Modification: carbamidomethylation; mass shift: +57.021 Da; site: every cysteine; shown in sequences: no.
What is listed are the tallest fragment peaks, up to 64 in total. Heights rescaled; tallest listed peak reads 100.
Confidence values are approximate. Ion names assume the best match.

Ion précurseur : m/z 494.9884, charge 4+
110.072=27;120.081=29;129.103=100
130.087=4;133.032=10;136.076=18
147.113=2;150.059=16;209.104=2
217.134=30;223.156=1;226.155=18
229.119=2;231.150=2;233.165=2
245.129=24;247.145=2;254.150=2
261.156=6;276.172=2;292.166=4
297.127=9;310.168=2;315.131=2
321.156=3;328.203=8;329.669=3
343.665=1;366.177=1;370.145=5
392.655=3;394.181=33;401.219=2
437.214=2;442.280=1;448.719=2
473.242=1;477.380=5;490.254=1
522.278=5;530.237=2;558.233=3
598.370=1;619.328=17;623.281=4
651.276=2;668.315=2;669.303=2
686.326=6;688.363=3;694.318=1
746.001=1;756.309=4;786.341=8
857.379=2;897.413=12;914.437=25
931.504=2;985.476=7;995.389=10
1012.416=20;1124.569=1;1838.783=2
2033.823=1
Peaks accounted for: 150.059 -> y1 +M, 297.127 -> y2 +F, 394.181 -> y3 +P, 522.278 -> y4 +K, 619.328 -> y5 +P, 310.168 -> y5 2+, 292.166 -> b2 +KY, 392.655 -> b6 2+, 1012.416 -> b8 +LD, 686.326 -> b6-H3PO4, 343.665 -> b6-H3PO4 2+, 995.389 -> b8-NH3, 985.476 -> b9-H3PO4, 217.134 -> internal-PF-CO, 226.155 -> internal-KP, 229.119 -> internal-LD, 245.129 -> internal-PF, 276.172 -> internal-FK, 366.177 -> internal-HLD, 437.214 -> internal-HLDA, 110.072 -> imm. H, 120.081 -> imm. F, 136.076 -> imm. Y
ID: KYS[+79.9663]TSHLDAFKPKPFM [0.45] or KYSTS[+79.9663]HLDAFKPKPFM [0.35] or KYST[+79.9663]SHLDAFKPKPFM [0.20]
The peaks do not settle the modification site.
Source protein: Uncharacterized protein (A0A913XAP5); Organism: Exaiptasia diaphana; Observed mass: 1975.924 Da

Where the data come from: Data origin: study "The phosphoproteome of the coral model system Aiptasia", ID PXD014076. This one is from Exaiptasia diaphana. Urea lysis, FASP trypsin/Lys-C digestion, high pH reversed-phase fractionation, TiO2 phosphopeptide enrichment, nanoLC on C18 with Q Exactive HF (DDA) or Orbitrap Fusion Lumos (DIA). Recorded for this sample: material: whole anemones; extract: TiO2 phosphopeptide enrichment after high pH fractionation. Proteins were subjected to digestion with trypsin. Where isotope peaks gave a fragment's charge, it was converted to its singly charged m/z.